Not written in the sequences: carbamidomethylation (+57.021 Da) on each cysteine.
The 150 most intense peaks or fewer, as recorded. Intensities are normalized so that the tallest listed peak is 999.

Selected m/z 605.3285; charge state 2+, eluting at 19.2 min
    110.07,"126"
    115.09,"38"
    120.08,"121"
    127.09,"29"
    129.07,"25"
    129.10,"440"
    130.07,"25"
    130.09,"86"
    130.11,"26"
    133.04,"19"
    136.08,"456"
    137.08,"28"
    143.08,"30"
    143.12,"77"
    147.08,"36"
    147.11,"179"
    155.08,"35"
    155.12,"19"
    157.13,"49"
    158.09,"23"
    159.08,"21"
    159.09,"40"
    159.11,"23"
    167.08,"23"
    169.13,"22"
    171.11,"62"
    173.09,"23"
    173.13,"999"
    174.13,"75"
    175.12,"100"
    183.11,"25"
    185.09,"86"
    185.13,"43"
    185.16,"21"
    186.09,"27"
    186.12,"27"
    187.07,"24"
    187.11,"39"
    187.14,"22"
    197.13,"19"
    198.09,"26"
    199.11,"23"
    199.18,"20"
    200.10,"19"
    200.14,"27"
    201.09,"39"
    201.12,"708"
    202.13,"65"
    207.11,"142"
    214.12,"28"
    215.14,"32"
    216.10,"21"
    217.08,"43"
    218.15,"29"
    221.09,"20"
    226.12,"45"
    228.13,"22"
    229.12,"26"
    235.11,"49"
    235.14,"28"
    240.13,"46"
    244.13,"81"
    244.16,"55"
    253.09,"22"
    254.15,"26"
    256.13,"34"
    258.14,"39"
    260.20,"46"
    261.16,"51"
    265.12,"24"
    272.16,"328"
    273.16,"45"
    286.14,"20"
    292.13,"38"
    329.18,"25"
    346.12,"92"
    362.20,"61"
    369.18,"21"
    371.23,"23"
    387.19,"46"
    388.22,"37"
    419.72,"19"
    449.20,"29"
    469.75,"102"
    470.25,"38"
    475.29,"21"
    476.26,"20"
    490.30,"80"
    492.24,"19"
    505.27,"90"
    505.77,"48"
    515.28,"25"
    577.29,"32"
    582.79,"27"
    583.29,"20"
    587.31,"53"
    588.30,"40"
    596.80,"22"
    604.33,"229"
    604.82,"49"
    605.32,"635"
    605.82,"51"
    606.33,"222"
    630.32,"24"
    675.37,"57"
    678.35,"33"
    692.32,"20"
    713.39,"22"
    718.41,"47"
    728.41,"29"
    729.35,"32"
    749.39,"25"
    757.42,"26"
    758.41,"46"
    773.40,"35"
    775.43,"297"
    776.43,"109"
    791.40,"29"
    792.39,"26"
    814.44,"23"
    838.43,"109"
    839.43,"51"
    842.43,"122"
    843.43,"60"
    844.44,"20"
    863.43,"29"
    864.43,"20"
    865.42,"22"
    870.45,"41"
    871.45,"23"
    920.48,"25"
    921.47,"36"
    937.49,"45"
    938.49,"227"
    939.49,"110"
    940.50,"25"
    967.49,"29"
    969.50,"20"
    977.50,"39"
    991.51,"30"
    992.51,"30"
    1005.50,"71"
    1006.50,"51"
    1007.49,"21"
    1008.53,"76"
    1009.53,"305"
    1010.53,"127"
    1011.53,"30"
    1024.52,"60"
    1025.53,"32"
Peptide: SLAYGLDKTNK [0.99]
Molecular formula: C53H88N14O18; Mass error: +1.9 ppm; Bond coverage: 8 of 10; Measured neutral mass: 1208.642 Da; Specificity: one end was not made by the enzyme; Residues whose order the peaks leave open: S1-L2, L6-D7
Fragment annotation:
m/z 129.10: y1-H2O
m/z 130.09: y1-NH3
m/z 130.11: y1-H2O+i
m/z 136.08: Imm-Y
m/z 137.08: Imm-Y+i
m/z 143.12: internal GL-CO
m/z 147.11: y1
m/z 157.13: internal LA-CO
m/z 171.11: internal GL
m/z 173.13: a2
m/z 174.13: a2+i
m/z 183.11: b2-H2O
m/z 185.13: internal LA
m/z 198.09: internal TN-H2O
m/z 201.12: b2
m/z 202.13: b2+i
m/z 207.11: internal AY-CO
m/z 216.10: internal TN
m/z 221.09: internal YG
m/z 229.12: internal LD
m/z 235.11: internal AY
m/z 244.13: y2-NH3
m/z 244.16: a3
m/z 254.15: b3-H2O
m/z 261.16: y2
m/z 272.16: b3
m/z 273.16: b3+i
m/z 286.14: internal GLD
m/z 292.13: internal AYG
m/z 362.20: y3
m/z 388.22: y7²⁺
m/z 449.20: internal YGLD
m/z 469.75: y8²⁺
m/z 470.25: y8²⁺+i
m/z 490.30: y4
m/z 492.24: b5
m/z 505.27: y9²⁺
m/z 505.77: y9²⁺+i
m/z 588.30: y5-NH3
m/z 718.41: y6
m/z 757.42: y7-H2O
m/z 758.41: y7-NH3
m/z 775.43: y7
m/z 776.43: y7+i
m/z 920.48: y8-H2O
m/z 921.47: y8-NH3
m/z 938.49: y8
m/z 939.49: y8+i
m/z 940.50: y8+2i
m/z 1009.53: y9
m/z 1010.53: y9+i
m/z 1011.53: y9+2i

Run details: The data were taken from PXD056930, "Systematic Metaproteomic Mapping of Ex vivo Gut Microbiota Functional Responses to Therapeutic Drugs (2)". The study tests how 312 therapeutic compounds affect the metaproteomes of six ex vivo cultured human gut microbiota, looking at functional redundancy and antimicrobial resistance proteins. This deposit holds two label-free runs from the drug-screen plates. Recorded for this sample: organism: human gut metagenome; material: feces (ex vivo cultured gut microbiota). Proteolysis was carried out with trypsin. Instrument = Orbitrap Exploris 480; fragmentation = HCD.